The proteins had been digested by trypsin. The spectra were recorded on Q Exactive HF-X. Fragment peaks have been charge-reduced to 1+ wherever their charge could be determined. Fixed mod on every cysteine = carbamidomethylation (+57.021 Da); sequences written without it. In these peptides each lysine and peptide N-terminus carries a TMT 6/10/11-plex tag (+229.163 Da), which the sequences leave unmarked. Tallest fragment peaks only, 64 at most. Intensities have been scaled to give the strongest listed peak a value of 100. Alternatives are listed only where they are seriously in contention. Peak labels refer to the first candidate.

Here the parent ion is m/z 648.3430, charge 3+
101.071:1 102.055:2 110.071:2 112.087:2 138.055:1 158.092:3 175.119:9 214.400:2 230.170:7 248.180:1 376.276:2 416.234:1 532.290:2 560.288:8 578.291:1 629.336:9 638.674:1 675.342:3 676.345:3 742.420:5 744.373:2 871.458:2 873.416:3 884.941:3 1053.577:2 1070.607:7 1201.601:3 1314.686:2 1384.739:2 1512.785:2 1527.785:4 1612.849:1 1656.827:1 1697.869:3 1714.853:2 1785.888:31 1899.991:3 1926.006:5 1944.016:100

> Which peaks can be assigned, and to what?
- 175.12: y(1)
- 629.34: y(6)
- 742.42: y(7)
- 1070.61: y(10)
- 1527.79: y(15)
- 1656.83: y(16)
- 416.23: b(2)
- 560.29: b(4)
- 744.37: b(6)
- 873.42: b(7)
- 1201.60: b(10)
- 1314.69: b(11)
- 1512.79: b(13)
- 1697.87: b(15)
- 158.09: y(1)-NH3
- 1053.58: y(10)-NH3
- 532.29: a(4)
- 101.07: Imm-Q
- 102.06: Imm-E
- 112.09: Imm-R-NH3
- 230.17: cleaved tag

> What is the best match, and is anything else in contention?
GEGSPSEATRLPTQGAR
P(correct): 99%